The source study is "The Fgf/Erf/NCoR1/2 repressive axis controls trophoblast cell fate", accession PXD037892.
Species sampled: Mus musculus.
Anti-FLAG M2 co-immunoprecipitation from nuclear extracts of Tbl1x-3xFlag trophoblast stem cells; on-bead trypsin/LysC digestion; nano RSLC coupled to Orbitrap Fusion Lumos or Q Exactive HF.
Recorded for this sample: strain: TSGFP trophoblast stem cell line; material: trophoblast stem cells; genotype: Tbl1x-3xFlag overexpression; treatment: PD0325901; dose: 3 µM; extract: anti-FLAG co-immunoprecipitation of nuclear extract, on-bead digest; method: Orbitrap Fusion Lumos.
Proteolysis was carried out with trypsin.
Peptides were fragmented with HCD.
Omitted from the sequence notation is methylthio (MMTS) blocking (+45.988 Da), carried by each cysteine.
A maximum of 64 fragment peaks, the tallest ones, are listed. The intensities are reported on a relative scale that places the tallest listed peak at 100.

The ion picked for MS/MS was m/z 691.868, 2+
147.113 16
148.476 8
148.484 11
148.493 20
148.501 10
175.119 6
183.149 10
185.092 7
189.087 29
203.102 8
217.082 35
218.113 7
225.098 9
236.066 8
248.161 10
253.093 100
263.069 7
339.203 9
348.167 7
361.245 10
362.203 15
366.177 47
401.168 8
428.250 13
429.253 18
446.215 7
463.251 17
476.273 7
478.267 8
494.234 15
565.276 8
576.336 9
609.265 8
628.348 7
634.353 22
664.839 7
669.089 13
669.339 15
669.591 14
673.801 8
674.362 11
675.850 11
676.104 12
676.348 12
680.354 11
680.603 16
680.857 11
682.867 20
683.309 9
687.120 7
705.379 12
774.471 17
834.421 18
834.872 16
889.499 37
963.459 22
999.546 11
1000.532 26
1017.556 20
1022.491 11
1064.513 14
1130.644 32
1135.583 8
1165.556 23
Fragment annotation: {"147.113": "y1+", "248.161": "y2+", "361.245": "y3+", "476.273": "y4+", "774.471": "y7+", "889.499": "y8+", "1017.556": "y9+", "1130.644": "y10+", "634.353": "y11++", "253.093": "b2+", "366.177": "b3+", "494.234": "b4+", "609.265": "b5+", "1022.491": "b9+", "1135.583": "b10+", "999.546": "y9-H2O+", "1000.532": "y9-NH3+", "348.167": "b3-H2O+", "225.098": "a2+", "682.867": "precursor-H2O++"}
Candidate peptides: {"DHLQN[Deamidated]GKLDLTK": "near certain"}
Modified residues: deamidation on N5 | Chemical formula: C59H99N17O21 | Theoretical neutral mass: 1381.7201 Da | Share of listed intensity explained: 44% | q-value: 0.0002 | Source protein: Nucleolar RNA helicase 2 (Ddx21, Q9JIK5) | Protein positions: 393-404 | Organism: Mus musculus | Precursor neutral mass: 1381.721 Da | Order not fixed by the main ion series: G6-L8